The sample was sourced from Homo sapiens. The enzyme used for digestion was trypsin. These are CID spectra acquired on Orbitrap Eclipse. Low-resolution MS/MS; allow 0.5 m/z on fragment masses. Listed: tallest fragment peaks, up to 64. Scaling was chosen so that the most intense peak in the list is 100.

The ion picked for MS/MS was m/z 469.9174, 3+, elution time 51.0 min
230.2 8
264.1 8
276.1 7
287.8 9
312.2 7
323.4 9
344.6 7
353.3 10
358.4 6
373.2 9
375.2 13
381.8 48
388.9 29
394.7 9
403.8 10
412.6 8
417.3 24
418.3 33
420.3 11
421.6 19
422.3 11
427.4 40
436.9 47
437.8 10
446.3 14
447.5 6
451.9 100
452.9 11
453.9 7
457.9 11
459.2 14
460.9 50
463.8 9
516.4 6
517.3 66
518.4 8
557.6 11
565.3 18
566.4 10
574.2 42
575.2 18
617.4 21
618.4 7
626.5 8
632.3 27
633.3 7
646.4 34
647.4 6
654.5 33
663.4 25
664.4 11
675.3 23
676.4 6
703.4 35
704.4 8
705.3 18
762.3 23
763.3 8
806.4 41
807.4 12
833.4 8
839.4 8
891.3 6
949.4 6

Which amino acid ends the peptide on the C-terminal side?
R, arginine.

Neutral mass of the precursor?
With 1.00728 as the proton mass, (m/z − 1.00728) × 3 = 1406.730 Da.

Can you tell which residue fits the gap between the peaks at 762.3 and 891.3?
gap=129.0; residue=glutamate (E); residue mass=129.0

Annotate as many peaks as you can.
312.2	y2 +HR
459.2	y3 +F
574.2	y4 +D
287.8	y4++
705.3	y5 +M
353.3	y5++
762.3	y6 +G
381.8	y6++
891.3	y7 +E
446.3	y7++
418.3	b1 +[TMTpro]-L
517.3	b2 +V
646.4	b3 +E
703.4	b4 +G
949.4	b6 +MD
617.4	b8++ +FH
518.4	b2 13C
575.2	y4 13C
647.4	b3 13C
704.4	b4 13C
763.3	y6 13C

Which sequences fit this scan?
[TMTpro]-LVEGMDFHR (confident)

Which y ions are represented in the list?
y2, y3, y4, y5, y6 and y7.

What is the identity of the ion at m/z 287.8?
That's y4++ at m/z 287.8, in other words the last 4 residues (DFHR), charge 2+.